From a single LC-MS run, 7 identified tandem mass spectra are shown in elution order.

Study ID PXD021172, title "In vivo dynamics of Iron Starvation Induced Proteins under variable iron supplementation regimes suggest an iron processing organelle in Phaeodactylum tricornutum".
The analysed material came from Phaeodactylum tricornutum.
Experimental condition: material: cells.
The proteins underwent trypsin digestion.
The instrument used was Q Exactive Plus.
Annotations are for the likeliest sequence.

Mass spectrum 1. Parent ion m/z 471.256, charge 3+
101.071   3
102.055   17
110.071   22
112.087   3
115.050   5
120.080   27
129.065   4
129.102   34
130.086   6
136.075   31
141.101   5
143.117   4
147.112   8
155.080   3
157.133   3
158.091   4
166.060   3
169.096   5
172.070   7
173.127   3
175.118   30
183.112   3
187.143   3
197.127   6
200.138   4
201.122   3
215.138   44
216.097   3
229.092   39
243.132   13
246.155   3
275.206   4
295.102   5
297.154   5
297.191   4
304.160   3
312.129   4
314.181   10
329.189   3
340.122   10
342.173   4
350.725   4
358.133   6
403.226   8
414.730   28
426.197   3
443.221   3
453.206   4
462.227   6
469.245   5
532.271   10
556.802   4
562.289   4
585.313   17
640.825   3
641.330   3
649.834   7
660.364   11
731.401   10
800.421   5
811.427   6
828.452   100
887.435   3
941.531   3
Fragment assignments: {"175.118": "y1 +R", "304.160": "y2 +E", "403.226": "y3 +V", "532.271": "y4 +E", "660.364": "y5 +K", "731.401": "y6 +A", "828.452": "y7 +P", "414.730": "y7 2+", "941.531": "y8 +L", "556.802": "y10 2+ +GN", "585.313": "y11 2+ +G", "649.834": "y12 2+ +E", "243.132": "b2 +LE", "158.091": "y1-NH3", "811.427": "y7-NH3", "640.825": "y12-H2O 2+", "453.206": "b5-H2O", "215.138": "a2", "115.050": "GG internal", "141.101": "PA-CO internal", "169.096": "PA internal", "172.070": "GN internal", "200.138": "AK internal", "229.092": "GGN internal", "297.191": "PAK internal", "342.173": "GGNL internal", "358.133": "EGGN internal", "102.055": "imm(E)", "112.087": "imm(R-NH3)", "641.330": "y12-H2O 2+ 13C"}
ID: LEGGNLPAKEVER
Probability: 99%
Alternative assignments: none close

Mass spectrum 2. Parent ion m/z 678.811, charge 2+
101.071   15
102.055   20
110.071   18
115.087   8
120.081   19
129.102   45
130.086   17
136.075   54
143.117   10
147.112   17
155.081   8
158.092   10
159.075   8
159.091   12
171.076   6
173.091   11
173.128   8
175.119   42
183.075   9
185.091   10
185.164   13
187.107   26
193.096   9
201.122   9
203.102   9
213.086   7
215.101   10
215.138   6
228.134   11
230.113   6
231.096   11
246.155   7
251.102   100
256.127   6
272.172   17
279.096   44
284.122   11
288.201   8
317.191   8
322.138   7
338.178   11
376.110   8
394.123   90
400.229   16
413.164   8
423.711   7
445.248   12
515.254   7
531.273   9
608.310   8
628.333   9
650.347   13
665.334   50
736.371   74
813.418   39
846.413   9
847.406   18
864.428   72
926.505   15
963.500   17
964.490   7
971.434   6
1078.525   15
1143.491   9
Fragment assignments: {"175.119": "y1 +R", "246.155": "y2 +A", "317.191": "y3 +A", "445.248": "y4 +Q", "608.310": "y5 +Y", "665.334": "y6 +G", "736.371": "y7 +A", "864.428": "y8 +Q", "963.500": "y9 +V", "1078.525": "y10 +D", "279.096": "b2 +DY", "394.123": "b3 +D", "158.092": "y1-NH3", "847.406": "y8-NH3", "376.110": "b3-H2O", "251.102": "a2", "187.107": "DV-CO internal", "215.101": "DV internal", "228.134": "VQ internal", "101.071": "imm(Q)", "136.075": "imm(Y)"}
ID: DYDVQAGYQAAR
Probability: 99%
Alternative assignments: none close
Likely co-fragmented peptide: EATEIGQLDQPR, charge 2, m/z 678.84; its peaks: y2 272.172, y3 400.229, y4 515.254, y7 813.418, y8 926.505

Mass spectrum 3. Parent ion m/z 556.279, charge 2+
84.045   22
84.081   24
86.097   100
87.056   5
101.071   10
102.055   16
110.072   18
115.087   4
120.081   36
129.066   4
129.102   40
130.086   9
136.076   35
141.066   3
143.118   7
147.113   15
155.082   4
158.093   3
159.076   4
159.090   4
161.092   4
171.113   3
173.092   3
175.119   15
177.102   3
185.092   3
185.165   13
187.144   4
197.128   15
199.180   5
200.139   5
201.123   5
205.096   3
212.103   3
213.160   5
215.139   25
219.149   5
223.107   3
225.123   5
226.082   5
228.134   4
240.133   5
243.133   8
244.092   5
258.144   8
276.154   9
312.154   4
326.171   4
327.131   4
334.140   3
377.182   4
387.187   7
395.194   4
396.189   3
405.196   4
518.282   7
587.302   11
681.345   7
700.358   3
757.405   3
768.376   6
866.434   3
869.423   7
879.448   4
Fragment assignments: {"147.113": "y1 +K", "276.154": "y2 +E", "405.196": "y3 +E", "518.282": "y4 +L", "681.345": "y5 +Y", "768.376": "y6 +S", "869.423": "y7 +T", "243.133": "b2 +EL", "129.102": "y1-H2O", "130.086": "y1-NH3", "258.144": "y2-H2O", "387.187": "y3-H2O", "225.123": "b2-H2O", "326.171": "b3-H2O", "102.055": "a1", "215.139": "a2", "84.045": "imm(E-H2O)", "84.081": "imm(K-NH3)", "86.097": "imm(L/I)", "136.076": "imm(Y)"}
ID: ELTSYLEEK
Probability: 99%
Alternative assignments: none close

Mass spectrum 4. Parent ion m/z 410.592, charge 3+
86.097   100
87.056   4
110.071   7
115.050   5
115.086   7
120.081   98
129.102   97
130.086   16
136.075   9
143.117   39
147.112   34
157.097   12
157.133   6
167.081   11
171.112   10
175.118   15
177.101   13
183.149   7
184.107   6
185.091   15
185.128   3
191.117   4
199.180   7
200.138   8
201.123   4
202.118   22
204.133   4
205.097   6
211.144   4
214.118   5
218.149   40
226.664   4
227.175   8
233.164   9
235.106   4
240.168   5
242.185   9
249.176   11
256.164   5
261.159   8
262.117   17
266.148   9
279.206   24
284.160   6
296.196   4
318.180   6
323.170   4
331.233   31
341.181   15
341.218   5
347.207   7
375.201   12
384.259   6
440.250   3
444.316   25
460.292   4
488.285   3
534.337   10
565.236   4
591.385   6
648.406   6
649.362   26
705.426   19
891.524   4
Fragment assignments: {"147.112": "y1 +K", "218.149": "y2 +A", "331.233": "y3 +L", "157.097": "b3 2+ +KPS", "129.102": "y1-H2O", "130.086": "y1-NH3", "200.138": "y2-H2O", "201.123": "y2-NH3", "86.097": "imm(L/I)"}
ID: KPSIM[Oxidation]VVKLAK
Probability: 90%
Alternative assignments: none close

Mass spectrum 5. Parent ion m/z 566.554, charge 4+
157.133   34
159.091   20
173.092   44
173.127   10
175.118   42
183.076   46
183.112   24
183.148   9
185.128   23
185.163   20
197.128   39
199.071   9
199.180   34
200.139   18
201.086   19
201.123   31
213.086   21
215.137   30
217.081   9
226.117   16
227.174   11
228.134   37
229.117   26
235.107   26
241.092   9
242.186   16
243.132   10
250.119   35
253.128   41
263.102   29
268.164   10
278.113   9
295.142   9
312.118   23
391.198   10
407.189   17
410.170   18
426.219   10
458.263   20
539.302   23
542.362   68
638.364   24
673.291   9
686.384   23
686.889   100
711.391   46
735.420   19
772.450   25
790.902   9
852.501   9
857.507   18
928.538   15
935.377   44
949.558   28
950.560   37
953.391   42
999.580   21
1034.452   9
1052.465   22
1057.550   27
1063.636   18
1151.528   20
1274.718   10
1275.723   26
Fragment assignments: {"542.362": "y5", "857.507": "y8 +TDV", "928.538": "y9 +A", "999.580": "y10 +A", "953.391": "b7", "1052.465": "b8 +V", "1151.528": "b9 +V", "673.291": "b5-H2O", "935.377": "b7-H2O", "1034.452": "b8-H2O"}
ID: EEFREFDVVIAATDVPGIKK
Probability: 90%
Alternative assignments: none close

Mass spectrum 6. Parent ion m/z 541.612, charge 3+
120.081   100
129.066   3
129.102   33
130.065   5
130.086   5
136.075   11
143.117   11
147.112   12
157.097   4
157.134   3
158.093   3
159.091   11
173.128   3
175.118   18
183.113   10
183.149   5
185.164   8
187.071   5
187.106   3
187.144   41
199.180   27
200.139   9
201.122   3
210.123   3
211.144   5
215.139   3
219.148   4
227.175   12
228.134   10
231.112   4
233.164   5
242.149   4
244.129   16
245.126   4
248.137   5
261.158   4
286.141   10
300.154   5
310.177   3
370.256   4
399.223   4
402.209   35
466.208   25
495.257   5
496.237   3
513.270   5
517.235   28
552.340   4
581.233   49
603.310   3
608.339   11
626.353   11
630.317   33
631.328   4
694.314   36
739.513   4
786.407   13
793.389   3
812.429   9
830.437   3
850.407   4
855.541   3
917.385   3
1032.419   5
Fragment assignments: {"175.118": "y1 +R", "466.208": "y4 +GM[Oxidation]S", "581.233": "y5 +D", "694.314": "y6 +I", "793.389": "y7 +V", "850.407": "y8 +G", "228.134": "b2 +QV", "513.270": "b5 +VGE", "626.353": "b6 +L", "830.437": "b8 +FG", "158.093": "y1-NH3", "245.126": "y2-NH3", "402.209": "y4-CH4SO", "517.235": "y5-CH4SO", "630.317": "y6-CH4SO", "786.407": "y8-CH4SO", "210.123": "b2-H2O", "310.177": "b3-NH3", "495.257": "b5-H2O", "496.237": "b5-NH3", "608.339": "b6-H2O", "812.429": "b8-H2O", "200.139": "a2", "129.102": "VG-CO internal", "157.097": "VG internal", "187.071": "GE internal", "233.164": "LF-CO internal", "261.158": "LF internal", "286.141": "VGE internal", "300.154": "GEL internal", "399.223": "VGEL internal", "120.081": "imm(F)"}
ID: QVVGELFGVIDGM[Oxidation]SR
Probability: 99%
Alternative assignments: none close

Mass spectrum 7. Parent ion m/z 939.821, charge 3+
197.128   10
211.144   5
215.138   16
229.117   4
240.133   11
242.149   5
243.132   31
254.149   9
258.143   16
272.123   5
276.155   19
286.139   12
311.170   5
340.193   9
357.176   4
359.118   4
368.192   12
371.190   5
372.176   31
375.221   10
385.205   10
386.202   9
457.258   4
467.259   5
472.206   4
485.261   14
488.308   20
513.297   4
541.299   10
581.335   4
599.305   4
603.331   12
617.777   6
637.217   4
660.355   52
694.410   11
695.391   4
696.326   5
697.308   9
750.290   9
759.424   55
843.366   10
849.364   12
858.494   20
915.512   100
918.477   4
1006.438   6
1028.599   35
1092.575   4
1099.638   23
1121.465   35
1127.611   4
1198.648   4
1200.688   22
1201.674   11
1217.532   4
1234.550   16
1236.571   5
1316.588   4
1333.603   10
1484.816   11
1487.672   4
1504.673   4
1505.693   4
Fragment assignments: {"276.155": "y2 +EK", "375.221": "y3 +V", "488.308": "y4 +L", "603.331": "y5 +D", "660.355": "y6 +G", "759.424": "y7 +V", "858.494": "y8 +V", "915.512": "y9 +G", "1028.599": "y10 +L", "1099.638": "y11 +A", "1200.688": "y12 +T", "1484.816": "y16", "243.132": "b2 +IE", "372.176": "b3 +E", "485.261": "b4 +I", "599.305": "b5 +N", "843.366": "b7 +DE", "1006.438": "b8 +Y", "1121.465": "b9 +D", "1234.550": "b10 +L", "1333.603": "b11 +V", "1504.673": "b14 +GGG", "258.143": "y2-H2O", "696.326": "b6-H2O", "697.308": "b6-NH3", "1217.532": "b10-NH3", "1316.588": "b11-NH3", "1487.672": "b14-NH3", "215.138": "a2", "229.117": "DL internal", "242.149": "ALG internal", "272.123": "VGD internal", "286.139": "GDL internal", "357.176": "EIN internal", "359.118": "NDE internal", "371.190": "VVGD internal", "385.205": "DLVG internal", "472.206": "EIND internal"}
ID: IEEINDEYDLVGGGLTALGVVGDLVEK
Probability: 99%
Alternative assignments: none close